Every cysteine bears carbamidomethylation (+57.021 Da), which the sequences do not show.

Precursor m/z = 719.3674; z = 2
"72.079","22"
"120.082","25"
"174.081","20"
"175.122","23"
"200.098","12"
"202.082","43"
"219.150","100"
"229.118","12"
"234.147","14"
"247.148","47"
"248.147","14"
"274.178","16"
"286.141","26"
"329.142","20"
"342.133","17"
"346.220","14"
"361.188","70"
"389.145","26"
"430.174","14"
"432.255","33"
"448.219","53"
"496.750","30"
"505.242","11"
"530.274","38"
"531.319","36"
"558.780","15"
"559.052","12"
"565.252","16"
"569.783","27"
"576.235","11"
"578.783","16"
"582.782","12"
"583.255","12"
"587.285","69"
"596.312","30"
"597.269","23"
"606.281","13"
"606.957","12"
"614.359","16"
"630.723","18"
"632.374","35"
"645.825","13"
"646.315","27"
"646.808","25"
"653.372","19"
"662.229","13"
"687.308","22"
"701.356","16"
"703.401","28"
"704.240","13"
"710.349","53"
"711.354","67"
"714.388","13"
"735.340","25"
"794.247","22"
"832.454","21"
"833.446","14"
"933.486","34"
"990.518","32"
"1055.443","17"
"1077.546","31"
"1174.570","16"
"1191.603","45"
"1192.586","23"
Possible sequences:
#1 FVNSGTEATVSAVR (0.99)
Modifications: none
Monoisotopic mass: 1436.7260 Da
Precursor mass error: -4.0 ppm
Share of listed intensity explained: 51%
Bonds covered: 11 of 13
Organism: Haloferax mediterranei
Residues whose order the peaks leave open: S11-V13
Interpreted peaks: 175.122 y1 | 432.255 y4 | 531.319 y5 | 632.374 y6 | 703.401 y7 | 832.454 y8 | 933.486 y9 | 990.518 y10 | 1077.546 y11 | 1191.603 y12 | 596.312 y12(2+) | 645.825 y13(2+) | 247.148 b2 | 361.188 b3 | 448.219 b4 | 505.242 b5 | 606.281 b6 | 735.340 b7 | 614.359 y6-18 | 530.274 y11-18(2+) | 1174.570 y12-17 | 219.150 a2 | 202.082 internal NS | 72.079 V immonium | 120.082 F immonium

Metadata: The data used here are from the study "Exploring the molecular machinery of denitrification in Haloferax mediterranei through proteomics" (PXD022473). This sample is of Haloferax mediterranei ATCC 33500 origin. Membrane pellet solubilised with Triton X-100, enriched by DEAE-Sepharose then Q-Sepharose; TCA precipitation, reduction, alkylation, trypsin in-solution digestion, C18 desalting; Agilent 1290 LC with AdvanceBio peptide mapping column, 6550 QTOF, positive ESI, Auto MS/MS top 20. Experimental condition: strain: R-4 (ATCC 33500); material: membrane fraction (detergent micelles); genotype: wild type; treatment: anaerobic with 50 mM nitrate (denitrifying); time: 6 days anaerobic incubation; medium: 20% salt water with 0.5% yeast extract; extract: Triton X-100 solubilised membrane proteins; method: reversed-phase peptide LC, positive ESI QTOF, Auto MS/MS. The proteins were cleaved with trypsin. MS2 fragmentation method: CID.